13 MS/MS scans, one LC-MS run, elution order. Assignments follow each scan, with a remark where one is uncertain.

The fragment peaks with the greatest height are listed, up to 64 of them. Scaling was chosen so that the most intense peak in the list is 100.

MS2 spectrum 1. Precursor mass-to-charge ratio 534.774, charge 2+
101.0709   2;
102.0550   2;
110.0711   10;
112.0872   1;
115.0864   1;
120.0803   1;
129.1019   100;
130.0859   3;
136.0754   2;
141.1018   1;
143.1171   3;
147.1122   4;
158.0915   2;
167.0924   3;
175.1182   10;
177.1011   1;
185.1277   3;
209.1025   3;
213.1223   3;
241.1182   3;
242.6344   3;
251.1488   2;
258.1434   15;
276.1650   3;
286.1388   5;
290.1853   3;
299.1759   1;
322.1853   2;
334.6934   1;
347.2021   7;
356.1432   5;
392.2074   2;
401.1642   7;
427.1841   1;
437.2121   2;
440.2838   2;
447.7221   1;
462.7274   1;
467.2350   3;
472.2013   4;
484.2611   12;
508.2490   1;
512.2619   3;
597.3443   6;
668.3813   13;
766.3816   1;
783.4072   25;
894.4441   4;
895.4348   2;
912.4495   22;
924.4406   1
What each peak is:
175.1182: y(1)
276.1650: y(2)
347.2021: y(3)
484.2611: y(4)
242.6344: y(4)++
597.3443: y(5)
299.1759: y(5)++
668.3813: y(6)
334.6934: y(6)++
783.4072: y(7)
392.2074: y(7)++
912.4495: y(8)
286.1388: b(2)
401.1642: b(3)
472.2013: b(4)
447.7221: b(8)++
158.0915: y(1)-NH3
467.2350: y(4)-NH3
766.3816: y(7)-NH3
129.1019: a(1)
258.1434: a(2)
185.1277: internal-AL
209.1025: internal-HA
251.1488: internal-LH
322.1853: internal-ALH
437.2121: internal-DALH
102.0550: E immonium
110.0711: H immonium
112.0872: R-NH3 immonium
First choice: [Carbamidomethyl]-VEDALHATR [0.85]
Cleavages seen: 8 of 8

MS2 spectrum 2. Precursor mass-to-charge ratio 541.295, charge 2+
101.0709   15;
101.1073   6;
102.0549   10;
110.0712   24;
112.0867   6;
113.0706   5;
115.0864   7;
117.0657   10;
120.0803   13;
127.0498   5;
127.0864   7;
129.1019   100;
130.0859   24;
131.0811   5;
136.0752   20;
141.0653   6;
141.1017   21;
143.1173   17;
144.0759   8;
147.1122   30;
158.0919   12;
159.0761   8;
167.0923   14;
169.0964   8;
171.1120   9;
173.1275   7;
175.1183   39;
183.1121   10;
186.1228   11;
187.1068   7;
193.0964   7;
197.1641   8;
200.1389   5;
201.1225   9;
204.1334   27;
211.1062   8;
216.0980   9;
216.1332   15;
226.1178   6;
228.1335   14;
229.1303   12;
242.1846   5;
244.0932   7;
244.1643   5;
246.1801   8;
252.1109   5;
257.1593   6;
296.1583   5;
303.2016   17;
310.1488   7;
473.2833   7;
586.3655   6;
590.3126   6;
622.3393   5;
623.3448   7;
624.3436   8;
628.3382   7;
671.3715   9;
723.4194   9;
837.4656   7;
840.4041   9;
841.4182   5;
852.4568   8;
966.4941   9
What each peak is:
147.1122: y(1)
246.1801: y(2)
590.3126: y(5)
840.4041: y(7)
242.1846: b(2)
129.1019: y(1)-H2O
130.0859: y(1)-NH3
101.1073: a(1)
136.0752: Y immonium
First choice: KLSYTGE[Carbamidomethyl]VK [0.20]; alternatively KLSYTGEVK[Carbamidomethyl] [0.15]
Too few site-determining ions to place the modification firmly.

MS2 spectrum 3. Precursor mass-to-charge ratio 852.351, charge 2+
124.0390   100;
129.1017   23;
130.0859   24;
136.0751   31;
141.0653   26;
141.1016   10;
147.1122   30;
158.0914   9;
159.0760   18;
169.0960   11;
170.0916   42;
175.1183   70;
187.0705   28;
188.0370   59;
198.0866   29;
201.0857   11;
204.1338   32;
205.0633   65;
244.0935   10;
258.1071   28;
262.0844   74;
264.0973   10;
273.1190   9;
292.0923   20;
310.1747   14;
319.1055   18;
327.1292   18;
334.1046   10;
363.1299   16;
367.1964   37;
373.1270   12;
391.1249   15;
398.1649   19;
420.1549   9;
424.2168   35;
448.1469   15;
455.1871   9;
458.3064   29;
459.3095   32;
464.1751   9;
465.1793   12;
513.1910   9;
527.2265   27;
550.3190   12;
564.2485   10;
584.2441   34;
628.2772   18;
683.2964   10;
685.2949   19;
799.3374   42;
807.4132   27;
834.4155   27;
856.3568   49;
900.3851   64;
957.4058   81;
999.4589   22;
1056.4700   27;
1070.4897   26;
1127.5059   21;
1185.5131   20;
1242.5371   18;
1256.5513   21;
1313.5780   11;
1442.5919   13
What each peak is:
147.1122: y(1)
310.1747: y(2)
367.1964: y(3)
527.2265: y(4)
628.2772: y(5)
799.3374: y(7)
900.3851: y(8)
999.4589: y(9)
1070.4897: y(10)
1185.5131: y(11)
1256.5513: y(12)
262.0844: b(2)
319.1055: b(3)
448.1469: b(4)
129.1017: y(1)-H2O
130.0859: y(1)-NH3
198.0866: b(2)-CH4SO
455.1871: b(5)-CH4SO
420.1549: a(4)
258.1071: internal-GEA
273.1190: internal-TGN
334.1046: internal-M[Oxidation]GE
136.0751: Y immonium
First choice: [Carbamidomethyl]-GM[Oxidation]GEADAVTGNTC[Carbamidomethyl]GYK [0.40]; alternatively GM[Oxidation]GE[Carbamidomethyl]ADAVTGNTC[Carbamidomethyl]GYK [0.25]; alternatively GM[Oxidation]GEAD[Carbamidomethyl]AVTGNTC[Carbamidomethyl]GYK [0.05]
Too few site-determining ions to place the modification firmly.

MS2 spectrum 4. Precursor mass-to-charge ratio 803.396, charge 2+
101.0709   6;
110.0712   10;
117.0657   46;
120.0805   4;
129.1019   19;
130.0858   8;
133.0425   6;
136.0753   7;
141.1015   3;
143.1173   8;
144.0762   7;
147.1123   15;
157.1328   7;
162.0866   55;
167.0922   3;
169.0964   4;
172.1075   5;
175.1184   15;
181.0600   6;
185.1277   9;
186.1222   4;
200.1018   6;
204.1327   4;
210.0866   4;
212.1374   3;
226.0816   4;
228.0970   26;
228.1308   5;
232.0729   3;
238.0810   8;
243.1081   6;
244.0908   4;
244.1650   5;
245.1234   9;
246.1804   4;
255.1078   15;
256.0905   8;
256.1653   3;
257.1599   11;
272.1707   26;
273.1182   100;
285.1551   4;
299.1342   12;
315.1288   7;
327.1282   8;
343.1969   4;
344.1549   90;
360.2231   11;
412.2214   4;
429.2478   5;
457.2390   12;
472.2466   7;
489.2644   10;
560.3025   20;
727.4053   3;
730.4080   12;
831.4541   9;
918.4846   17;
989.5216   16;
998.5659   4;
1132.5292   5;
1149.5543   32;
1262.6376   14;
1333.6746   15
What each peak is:
147.1123: y(1)
246.1804: y(2)
360.2231: y(3)
489.2644: y(4)
560.3025: y(5)
730.4080: y(7)
831.4541: y(8)
918.4846: y(9)
989.5216: y(10)
1149.5543: y(11)
1262.6376: y(12)
1333.6746: y(13)
273.1182: b(2)
344.1549: b(3)
457.2390: b(4)
129.1019: y(1)-H2O
130.0858: y(1)-NH3
343.1969: y(3)-NH3
1132.5292: y(11)-NH3
255.1078: b(2)-H2O
256.0905: b(2)-NH3
327.1282: b(3)-NH3
117.0657: a(1)
245.1234: a(2)
157.1328: internal-AI-CO
172.1075: internal-QA-CO
185.1277: internal-AI
200.1018: internal-QA
226.0816: internal-EN-H2O
232.0729: internal-C[Carbamidomethyl]A
244.0908: internal-EN
315.1288: internal-AEN
101.0709: Q immonium
133.0425: C(cam) immonium
First choice: [Carbamidomethyl]-SQAIC[Carbamidomethyl]ASTGIAENVK [0.70]

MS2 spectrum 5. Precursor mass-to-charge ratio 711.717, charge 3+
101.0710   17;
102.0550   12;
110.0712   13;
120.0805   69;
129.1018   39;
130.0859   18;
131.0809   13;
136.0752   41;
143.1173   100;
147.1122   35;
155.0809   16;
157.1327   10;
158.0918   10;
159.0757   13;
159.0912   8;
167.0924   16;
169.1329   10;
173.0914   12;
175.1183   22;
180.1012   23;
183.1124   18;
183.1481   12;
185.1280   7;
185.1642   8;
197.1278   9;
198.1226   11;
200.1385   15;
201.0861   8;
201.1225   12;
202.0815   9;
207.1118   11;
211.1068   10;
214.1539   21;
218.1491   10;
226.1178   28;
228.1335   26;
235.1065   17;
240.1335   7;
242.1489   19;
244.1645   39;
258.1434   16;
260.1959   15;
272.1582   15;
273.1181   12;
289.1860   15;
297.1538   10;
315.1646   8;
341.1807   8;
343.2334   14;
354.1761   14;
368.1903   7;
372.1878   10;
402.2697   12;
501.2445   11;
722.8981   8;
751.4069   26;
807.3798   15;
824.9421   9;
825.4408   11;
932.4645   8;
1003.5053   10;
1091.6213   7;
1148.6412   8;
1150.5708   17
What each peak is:
147.1122: y(1)
218.1491: y(2)
289.1860: y(3)
402.2697: y(4)
1091.6213: y(10)
1148.6412: y(11)
751.4069: y(15)++
824.9421: y(16)++
228.1335: b(2)
315.1646: b(3)
129.1018: y(1)-H2O
130.0859: y(1)-NH3
201.1225: y(2)-NH3
272.1582: y(3)-NH3
211.1068: b(2)-NH3
297.1538: b(3)-H2O
368.1903: b(4)-H2O
200.1385: a(2)
226.1178: internal-PGA
240.1335: internal-SAV-H2O
258.1434: internal-SAV
273.1181: internal-NSA
354.1761: internal-PGAQ
372.1878: internal-NSAV
101.0710: Q immonium
102.0550: E immonium
110.0712: H immonium
120.0805: F immonium
825.4408: y(16)++ iso1
First choice: LNSAVFPGAQGGPLEH[Carbamidomethyl]VIAAK [0.60]; alternatively LNSAVFPGAQGGPLE[Carbamidomethyl]HVIAAK [0.05]
Too few site-determining ions to place the modification firmly.

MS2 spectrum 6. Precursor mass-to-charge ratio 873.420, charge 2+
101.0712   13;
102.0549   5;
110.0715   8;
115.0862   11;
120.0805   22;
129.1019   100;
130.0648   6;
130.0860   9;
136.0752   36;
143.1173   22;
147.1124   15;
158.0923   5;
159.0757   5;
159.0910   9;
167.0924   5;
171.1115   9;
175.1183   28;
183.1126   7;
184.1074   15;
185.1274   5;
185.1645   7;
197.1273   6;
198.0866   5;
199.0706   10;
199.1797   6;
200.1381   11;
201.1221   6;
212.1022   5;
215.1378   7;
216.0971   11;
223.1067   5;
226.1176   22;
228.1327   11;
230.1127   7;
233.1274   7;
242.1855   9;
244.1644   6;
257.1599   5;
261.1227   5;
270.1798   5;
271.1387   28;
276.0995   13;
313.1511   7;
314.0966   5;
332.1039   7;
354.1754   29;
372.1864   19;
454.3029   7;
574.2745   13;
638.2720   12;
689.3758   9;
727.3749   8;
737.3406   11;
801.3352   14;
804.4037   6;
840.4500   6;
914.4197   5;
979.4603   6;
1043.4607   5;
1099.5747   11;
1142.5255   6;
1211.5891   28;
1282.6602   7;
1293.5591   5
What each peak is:
147.1124: y(1)
689.3758: y(7)
804.4037: y(8)
1211.5891: y(11)
271.1387: b(2)
372.1864: b(3)
130.0860: y(1)-NH3
354.1754: b(3)-H2O
129.1019: a(1)
270.1798: internal-LGV
102.0549: E immonium
120.0805: F immonium
136.0752: Y immonium
First choice: [Carbamidomethyl]-VNTYPYFDGESLGVK [0.40]

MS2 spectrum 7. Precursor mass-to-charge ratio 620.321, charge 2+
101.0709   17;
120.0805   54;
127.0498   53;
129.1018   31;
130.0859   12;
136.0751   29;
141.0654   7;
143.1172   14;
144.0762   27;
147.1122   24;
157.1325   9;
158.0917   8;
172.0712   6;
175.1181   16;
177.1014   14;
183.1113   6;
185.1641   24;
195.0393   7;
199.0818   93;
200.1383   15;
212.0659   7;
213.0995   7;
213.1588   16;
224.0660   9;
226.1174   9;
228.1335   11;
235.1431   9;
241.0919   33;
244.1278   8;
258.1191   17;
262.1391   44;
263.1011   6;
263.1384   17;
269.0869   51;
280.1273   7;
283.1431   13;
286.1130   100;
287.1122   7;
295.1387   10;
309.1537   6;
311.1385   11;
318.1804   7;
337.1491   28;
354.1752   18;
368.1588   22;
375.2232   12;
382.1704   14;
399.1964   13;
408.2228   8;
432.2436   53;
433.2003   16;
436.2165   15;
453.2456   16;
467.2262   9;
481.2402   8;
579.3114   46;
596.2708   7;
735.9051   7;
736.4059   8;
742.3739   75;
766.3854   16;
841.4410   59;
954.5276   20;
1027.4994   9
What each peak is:
147.1122: y(1)
262.1391: y(2)
375.2232: y(3)
432.2436: y(4)
579.3114: y(5)
742.3739: y(6)
841.4410: y(7)
954.5276: y(8)
172.0712: b(1)
286.1130: b(2)
399.1964: b(3)
129.1018: y(1)-H2O
130.0859: y(1)-NH3
244.1278: y(2)-H2O
269.0869: b(2)-NH3
382.1704: b(3)-NH3
481.2402: b(4)-NH3
144.0762: a(1)
258.1191: a(2)
185.1641: internal-IV-CO
200.1383: internal-NI-CO
213.1588: internal-IV
228.1335: internal-NI
235.1431: internal-VY-CO
263.1384: internal-VY
283.1431: internal-YF-CO
311.1385: internal-YF
318.1804: internal-FGL
368.1588: internal-YFG
467.2262: internal-VYFG
120.0805: F immonium
136.0751: Y immonium
First choice: [Carbamidomethyl]-NNIVYFGLDK [0.80]

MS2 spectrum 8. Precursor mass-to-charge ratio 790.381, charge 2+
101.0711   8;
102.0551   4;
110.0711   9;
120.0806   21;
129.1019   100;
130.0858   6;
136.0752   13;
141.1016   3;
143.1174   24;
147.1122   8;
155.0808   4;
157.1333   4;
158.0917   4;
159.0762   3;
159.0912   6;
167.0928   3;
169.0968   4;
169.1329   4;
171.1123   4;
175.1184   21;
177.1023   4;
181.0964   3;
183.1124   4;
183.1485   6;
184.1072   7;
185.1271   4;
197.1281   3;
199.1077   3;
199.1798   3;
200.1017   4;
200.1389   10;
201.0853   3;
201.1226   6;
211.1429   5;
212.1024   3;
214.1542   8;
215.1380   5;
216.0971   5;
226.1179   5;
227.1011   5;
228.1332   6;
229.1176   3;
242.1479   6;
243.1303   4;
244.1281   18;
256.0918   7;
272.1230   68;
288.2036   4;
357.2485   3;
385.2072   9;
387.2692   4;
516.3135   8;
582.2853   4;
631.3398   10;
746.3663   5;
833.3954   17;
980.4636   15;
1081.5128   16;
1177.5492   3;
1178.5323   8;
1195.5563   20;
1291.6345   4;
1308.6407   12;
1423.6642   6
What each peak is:
175.1184: y(1)
288.2036: y(2)
387.2692: y(3)
516.3135: y(4)
631.3398: y(5)
746.3663: y(6)
833.3954: y(7)
980.4636: y(8)
1081.5128: y(9)
1195.5563: y(10)
1308.6407: y(11)
1423.6642: y(12)
272.1230: b(2)
385.2072: b(3)
158.0917: y(1)-NH3
1177.5492: y(10)-H2O
1178.5323: y(10)-NH3
582.2853: b(5)-H2O
129.1019: a(1)
244.1281: a(2)
200.1389: internal-LN-CO
201.1226: internal-DL-CO
216.0971: internal-NT
228.1332: internal-LN
229.1176: internal-DL
102.0551: E immonium
120.0806: F immonium
First choice: [Carbamidomethyl]-VDLNTFSDDEVLR [0.85]
Cleavages seen: 12 of 12

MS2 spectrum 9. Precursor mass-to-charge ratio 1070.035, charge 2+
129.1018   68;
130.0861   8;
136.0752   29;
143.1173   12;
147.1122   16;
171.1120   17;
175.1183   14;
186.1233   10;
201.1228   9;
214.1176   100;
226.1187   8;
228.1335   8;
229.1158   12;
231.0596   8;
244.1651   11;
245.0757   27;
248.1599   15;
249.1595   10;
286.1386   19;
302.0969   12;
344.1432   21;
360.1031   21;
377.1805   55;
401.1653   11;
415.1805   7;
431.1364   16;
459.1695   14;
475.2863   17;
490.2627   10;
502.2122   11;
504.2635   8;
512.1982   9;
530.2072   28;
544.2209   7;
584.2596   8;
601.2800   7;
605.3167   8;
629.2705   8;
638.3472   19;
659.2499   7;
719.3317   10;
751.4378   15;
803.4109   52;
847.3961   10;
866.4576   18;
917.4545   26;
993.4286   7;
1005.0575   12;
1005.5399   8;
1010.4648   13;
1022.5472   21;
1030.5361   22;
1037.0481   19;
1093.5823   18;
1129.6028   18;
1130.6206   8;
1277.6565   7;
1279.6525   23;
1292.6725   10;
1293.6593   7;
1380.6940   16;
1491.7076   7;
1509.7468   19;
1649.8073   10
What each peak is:
147.1122: y(1)
504.2635: y(4)
605.3167: y(5)
803.4109: y(7)
917.4545: y(8)
1030.5361: y(9)
1129.6028: y(10)
1292.6725: y(11)
1649.8073: y(14)
214.1176: b(2)
377.1805: b(3)
490.2627: b(4)
719.3317: b(6)
847.3961: b(7)
1010.4648: b(8)
130.0861: y(1)-NH3
993.4286: b(8)-NH3
129.1018: a(1)
186.1233: a(2)
228.1335: internal-IN
245.0757: internal-DE
415.1805: internal-PTTD
544.2209: internal-PTTDE
136.0752: Y immonium
First choice: [Carbamidomethyl]-VGYINDQYVLNPTTDELK [0.75]

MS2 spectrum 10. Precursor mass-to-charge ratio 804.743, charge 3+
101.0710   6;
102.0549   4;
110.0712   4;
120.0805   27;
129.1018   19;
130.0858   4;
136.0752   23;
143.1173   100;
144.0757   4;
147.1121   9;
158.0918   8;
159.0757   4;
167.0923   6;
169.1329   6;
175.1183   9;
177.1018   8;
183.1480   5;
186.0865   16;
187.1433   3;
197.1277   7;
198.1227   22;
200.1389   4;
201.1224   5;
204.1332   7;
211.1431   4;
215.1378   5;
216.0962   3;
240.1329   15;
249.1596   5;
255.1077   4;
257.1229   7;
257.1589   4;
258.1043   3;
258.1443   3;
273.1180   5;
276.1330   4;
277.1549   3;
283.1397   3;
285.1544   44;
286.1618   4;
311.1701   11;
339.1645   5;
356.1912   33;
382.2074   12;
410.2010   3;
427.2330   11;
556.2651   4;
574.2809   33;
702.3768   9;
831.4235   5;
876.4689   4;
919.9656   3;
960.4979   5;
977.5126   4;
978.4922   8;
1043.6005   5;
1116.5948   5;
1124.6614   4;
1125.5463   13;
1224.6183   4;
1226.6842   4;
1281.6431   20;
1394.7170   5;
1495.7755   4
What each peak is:
147.1121: y(1)
204.1332: y(2)
167.0923: y(3)++
574.2809: y(6)
702.3768: y(7)
831.4235: y(8)
978.4922: y(9)
1125.5463: y(10)
1224.6183: y(11)
1281.6431: y(12)
1394.7170: y(13)
1495.7755: y(14)
285.1544: b(2)
356.1912: b(3)
427.2330: b(4)
919.9656: b(18)++
129.1018: y(1)-H2O
130.0858: y(1)-NH3
556.2651: y(6)-H2O
339.1645: b(3)-NH3
410.2010: b(4)-NH3
143.1173: a(1)
257.1589: a(2)
158.0918: internal-NA-CO
186.0865: internal-NA
187.1433: internal-TI-CO
197.1277: internal-TI-H2O
215.1378: internal-TI
216.0962: internal-SGA
240.1329: internal-EK-H2O
257.1229: internal-NAA
258.1443: internal-EK
273.1180: internal-GSGA
276.1330: internal-AFG
102.0549: E immonium
120.0805: F immonium
First choice: [Carbamidomethyl]-INAAFGSGAATIGVFFEKPGSEGK [0.70]

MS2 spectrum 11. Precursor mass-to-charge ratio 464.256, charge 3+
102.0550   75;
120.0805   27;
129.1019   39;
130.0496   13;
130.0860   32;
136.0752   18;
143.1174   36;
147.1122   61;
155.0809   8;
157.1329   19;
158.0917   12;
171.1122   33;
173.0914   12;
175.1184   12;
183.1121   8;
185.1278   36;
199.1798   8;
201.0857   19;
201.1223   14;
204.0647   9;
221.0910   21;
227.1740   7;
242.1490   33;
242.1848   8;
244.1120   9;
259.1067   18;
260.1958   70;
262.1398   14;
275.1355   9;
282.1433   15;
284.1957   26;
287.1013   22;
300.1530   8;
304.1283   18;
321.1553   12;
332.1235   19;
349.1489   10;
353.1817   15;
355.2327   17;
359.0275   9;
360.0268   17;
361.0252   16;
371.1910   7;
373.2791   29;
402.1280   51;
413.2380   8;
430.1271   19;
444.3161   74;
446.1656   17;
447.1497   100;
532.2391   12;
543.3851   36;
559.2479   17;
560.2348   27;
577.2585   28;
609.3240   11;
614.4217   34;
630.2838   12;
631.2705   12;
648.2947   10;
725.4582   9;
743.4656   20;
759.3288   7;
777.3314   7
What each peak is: no ion series assigned
First choice: none found

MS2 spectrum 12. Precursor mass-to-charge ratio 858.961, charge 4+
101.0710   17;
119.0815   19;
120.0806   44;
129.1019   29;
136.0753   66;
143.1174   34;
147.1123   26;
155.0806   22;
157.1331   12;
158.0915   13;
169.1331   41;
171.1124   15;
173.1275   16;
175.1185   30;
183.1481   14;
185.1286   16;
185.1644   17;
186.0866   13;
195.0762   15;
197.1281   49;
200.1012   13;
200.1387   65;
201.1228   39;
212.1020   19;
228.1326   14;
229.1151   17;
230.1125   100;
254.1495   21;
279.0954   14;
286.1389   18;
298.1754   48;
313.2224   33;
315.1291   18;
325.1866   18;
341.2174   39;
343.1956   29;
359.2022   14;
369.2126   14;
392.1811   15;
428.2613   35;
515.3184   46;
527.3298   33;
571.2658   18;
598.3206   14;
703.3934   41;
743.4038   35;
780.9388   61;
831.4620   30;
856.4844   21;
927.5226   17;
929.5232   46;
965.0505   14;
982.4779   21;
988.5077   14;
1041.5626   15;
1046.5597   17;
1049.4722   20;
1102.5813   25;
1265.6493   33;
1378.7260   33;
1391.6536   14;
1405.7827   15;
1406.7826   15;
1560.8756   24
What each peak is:
147.1123: y(1)
515.3184: y(5)
1406.7826: y(13)
1560.8756: y(15)
780.9388: y(15)++
831.4620: y(16)++
929.5232: y(18)++
965.0505: y(19)++
230.1125: b(2)
343.1956: b(3)
1391.6536: b(13)
129.1019: y(1)-H2O
201.1228: y(4)-NH3++
212.1020: b(2)-H2O
325.1866: b(3)-H2O
982.4779: b(10)-H2O
228.1326: internal-GVA
254.1495: internal-PGV
286.1389: internal-AVD
298.1754: internal-LPS
369.2126: internal-APVT
392.1811: internal-LYD
101.0710: Q immonium
136.0753: Y immonium
First choice: TQLPSGSELSLYDIAPVTPGVAVDLSH[Carbamidomethyl]IPTAVK [0.30]

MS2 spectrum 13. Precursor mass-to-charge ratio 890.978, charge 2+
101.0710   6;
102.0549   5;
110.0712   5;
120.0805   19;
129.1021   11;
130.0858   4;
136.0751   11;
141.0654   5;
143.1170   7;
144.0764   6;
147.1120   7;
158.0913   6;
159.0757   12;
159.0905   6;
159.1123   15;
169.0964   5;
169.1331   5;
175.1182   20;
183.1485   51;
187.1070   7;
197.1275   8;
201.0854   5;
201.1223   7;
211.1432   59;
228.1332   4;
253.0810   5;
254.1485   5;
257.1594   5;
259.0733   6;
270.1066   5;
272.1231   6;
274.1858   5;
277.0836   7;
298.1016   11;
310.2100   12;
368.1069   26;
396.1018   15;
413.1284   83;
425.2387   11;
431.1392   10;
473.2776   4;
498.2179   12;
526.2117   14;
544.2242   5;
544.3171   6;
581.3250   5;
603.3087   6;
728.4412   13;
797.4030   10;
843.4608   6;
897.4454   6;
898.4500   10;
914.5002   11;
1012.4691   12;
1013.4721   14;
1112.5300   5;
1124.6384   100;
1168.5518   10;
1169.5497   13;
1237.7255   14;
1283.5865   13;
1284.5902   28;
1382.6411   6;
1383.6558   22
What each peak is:
175.1182: y(1)
473.2776: y(5)
544.3171: y(6)
728.4412: y(8)
843.4608: y(9)
914.5002: y(10)
1124.6384: y(12)
1237.7255: y(13)
431.1392: b(3)
544.2242: b(4)
158.0913: y(1)-NH3
298.1016: b(2)-H2O
413.1284: b(3)-H2O
526.2117: b(4)-H2O
102.0549: a(1)
228.1332: internal-GGI
581.3250: internal-PLADAL
First choice: EE[Carbamidomethyl]DILPLADALAAGGIR [0.35]; alternatively E[Carbamidomethyl]EDILPLADALAAGGIR [0.25]; alternatively [Carbamidomethyl]-EEDILPLADALAAGGIR [0.15]
Too few site-determining ions to place the modification firmly.

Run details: Enzymatic digestion was performed using trypsin. MS/MS on Q Exactive HF, fragmentation by HCD.